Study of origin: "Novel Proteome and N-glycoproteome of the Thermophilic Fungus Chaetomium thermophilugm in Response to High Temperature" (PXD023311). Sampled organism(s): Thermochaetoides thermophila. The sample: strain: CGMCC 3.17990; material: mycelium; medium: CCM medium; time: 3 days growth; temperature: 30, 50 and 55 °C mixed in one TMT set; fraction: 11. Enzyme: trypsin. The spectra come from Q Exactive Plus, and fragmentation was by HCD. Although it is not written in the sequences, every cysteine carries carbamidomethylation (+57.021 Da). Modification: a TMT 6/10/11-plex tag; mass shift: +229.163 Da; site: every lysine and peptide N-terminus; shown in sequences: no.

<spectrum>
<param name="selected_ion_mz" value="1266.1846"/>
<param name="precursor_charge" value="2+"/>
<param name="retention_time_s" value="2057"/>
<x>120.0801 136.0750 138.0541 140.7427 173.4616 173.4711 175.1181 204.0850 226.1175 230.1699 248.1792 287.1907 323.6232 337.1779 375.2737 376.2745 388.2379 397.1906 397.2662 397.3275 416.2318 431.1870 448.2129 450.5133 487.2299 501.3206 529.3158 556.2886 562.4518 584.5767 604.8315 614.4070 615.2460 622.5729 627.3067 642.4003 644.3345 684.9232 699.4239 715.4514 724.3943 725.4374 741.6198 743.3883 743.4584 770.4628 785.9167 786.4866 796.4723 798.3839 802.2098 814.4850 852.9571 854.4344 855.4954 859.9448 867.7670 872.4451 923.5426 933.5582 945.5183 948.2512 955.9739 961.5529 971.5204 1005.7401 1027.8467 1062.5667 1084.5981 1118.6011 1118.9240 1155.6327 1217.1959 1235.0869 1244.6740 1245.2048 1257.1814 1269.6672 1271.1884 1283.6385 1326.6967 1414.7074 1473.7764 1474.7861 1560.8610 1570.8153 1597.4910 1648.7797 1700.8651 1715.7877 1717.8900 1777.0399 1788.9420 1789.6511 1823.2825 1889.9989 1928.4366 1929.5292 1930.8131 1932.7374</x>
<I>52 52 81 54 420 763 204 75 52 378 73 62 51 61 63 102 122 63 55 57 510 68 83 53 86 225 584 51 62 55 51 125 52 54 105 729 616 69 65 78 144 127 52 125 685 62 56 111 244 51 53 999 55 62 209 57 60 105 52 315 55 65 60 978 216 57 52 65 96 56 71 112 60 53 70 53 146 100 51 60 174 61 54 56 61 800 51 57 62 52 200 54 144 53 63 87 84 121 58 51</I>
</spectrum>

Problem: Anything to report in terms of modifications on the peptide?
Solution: No, nothing to report.

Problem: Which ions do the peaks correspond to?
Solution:
y1 +R 175.1181
y4 +SGE 448.2129
y6 +PV 644.3345
y8 +EV 872.4451
y9 +V 971.5204
y10 +I 1084.5981
y11 +A 1155.6327
y12 +N 1269.6672
y13 +G 1326.6967
y14 +F 1473.7764
y15 +P 1570.8153
y15^2+ 785.9167
y16 +F 1717.8900
b1 +G 287.1907
b2 +E 416.2318
b3 +I 529.3158
b4 +L 642.4003
b6 +TA 814.4850
b7 +F 961.5529
b13 1560.8610
y4-17 431.1870
y6-17 627.3067
y8-18 854.4344
y16-17 1700.8651
b5-18 725.4374
b6-18 796.4723
b10-18 1244.6740
a2 388.2379
a3 501.3206
a4 614.4070
a6 786.4866
a7 933.5582
p-18^2+ 1257.1814
internal PFGNA 487.2299
immonium F 120.0801
intact tag 230.1699
y14 M+1 1474.7861

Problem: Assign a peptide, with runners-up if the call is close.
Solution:
1. GEILTAFPFGNAIVEVPVSGER - confident, 99%

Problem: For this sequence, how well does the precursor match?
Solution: The m/z should be 1266.1890 in theory, so the error is -3.5 ppm.